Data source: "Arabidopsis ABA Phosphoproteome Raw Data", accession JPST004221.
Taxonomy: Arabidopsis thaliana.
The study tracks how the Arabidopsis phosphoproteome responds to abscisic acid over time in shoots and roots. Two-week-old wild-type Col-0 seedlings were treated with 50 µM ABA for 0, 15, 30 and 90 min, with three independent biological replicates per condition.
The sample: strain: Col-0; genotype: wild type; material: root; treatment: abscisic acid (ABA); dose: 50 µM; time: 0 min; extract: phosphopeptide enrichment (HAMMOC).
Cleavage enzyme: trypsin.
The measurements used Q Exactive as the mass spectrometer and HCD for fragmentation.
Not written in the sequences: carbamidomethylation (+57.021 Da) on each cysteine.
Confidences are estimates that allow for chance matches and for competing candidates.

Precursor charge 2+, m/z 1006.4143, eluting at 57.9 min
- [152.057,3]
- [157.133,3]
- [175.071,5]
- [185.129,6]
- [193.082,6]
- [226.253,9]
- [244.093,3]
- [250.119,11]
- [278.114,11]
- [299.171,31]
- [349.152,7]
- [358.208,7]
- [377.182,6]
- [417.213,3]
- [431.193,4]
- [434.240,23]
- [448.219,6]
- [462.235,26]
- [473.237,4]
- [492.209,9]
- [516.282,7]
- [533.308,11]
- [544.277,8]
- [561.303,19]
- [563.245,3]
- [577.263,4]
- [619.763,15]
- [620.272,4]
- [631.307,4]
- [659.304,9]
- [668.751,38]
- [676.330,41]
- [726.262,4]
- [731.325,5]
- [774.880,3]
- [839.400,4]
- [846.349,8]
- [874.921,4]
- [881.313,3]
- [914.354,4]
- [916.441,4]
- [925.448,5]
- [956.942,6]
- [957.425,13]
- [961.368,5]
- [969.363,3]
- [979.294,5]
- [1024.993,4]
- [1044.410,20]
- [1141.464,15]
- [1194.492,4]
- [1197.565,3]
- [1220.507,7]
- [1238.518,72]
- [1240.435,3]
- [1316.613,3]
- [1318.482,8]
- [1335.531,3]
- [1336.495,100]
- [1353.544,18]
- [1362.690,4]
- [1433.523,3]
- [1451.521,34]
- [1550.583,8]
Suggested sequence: LANYVDPPT[Phospho]DDEEDGGPK
Certainty: firm, 99%
Other possibilities: none found
Precursor mass error: +2.2 ppm
Share of listed intensity explained: 83%
Precursor neutral mass: 2010.814 Da
Stretches of unproven order: L1-A2, P7-T9, G15-K18
Peak assignments:
a2+ 157.133
b2+ 185.129
int NY-CO 250.119
int NY 278.114
b3+ 299.171
int ANY 349.152
y4+ 358.208
int NYV 377.182
a4+ 434.240
int ANYV 448.219
b4+ 462.235
y5+ 473.237
int NYVD 492.209
a5+ 533.308
b5-NH3+ 544.277
b5+ 561.303
y12-H3PO4++ 619.763
b6-NH3+ 659.304
y12++ 668.751
b6+ 676.330
y13++ 726.262
y7+ 731.325
y8+ 846.349
y16++ 914.354
p-H3PO4++ 957.425
y9+ 961.368
y10-H3PO4+ 1044.410
y11-H3PO4+ 1141.464
y12-H3PO4+ 1238.518
y12-H2O+ 1318.482
y12+ 1336.495
y13-H3PO4+ 1353.544
y13-H2O+ 1433.523
y13+ 1451.521
y14+ 1550.583